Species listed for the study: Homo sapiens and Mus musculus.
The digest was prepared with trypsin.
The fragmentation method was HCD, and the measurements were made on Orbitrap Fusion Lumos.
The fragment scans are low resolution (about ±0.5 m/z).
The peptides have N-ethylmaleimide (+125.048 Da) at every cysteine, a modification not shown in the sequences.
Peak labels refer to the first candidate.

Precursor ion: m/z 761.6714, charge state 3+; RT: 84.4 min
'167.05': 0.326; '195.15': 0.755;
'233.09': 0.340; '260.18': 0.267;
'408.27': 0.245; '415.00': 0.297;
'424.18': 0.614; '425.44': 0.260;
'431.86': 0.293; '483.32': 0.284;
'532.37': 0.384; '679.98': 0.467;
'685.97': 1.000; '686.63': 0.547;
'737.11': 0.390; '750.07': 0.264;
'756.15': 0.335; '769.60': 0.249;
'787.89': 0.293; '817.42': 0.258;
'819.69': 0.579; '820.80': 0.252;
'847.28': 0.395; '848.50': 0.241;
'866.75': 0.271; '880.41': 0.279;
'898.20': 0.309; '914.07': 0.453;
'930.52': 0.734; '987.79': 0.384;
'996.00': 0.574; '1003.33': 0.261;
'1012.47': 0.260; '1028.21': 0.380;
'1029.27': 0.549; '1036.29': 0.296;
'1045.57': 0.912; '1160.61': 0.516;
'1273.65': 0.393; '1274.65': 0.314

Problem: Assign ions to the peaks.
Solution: {"y2 +LK": 260.18, "y5 +SNA": 532.37, "y8 +GDL": 817.42, "y9 +C": 1045.57, "y10 +D": 1160.61, "y11 +L": 1273.65, "y17²⁺": 987.79, "b2 +GH": 195.15, "b8": 847.28, "b8²⁺": 424.18, "b14²⁺": 819.69, "b18²⁺": 1012.47, "y18-H2O²⁺": 1036.29, "b18-H2O²⁺": 1003.33, "a2": 167.05, "y11 iso1": 1274.65}

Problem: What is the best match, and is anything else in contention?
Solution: {"GHDDLGDHYLDCGDLSNALK": "99%"}

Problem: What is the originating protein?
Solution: COP9 signalosome complex subunit 1 (GPS1, Q13098, Homo sapiens), residues 164 to 183 (shared; other genes: 1).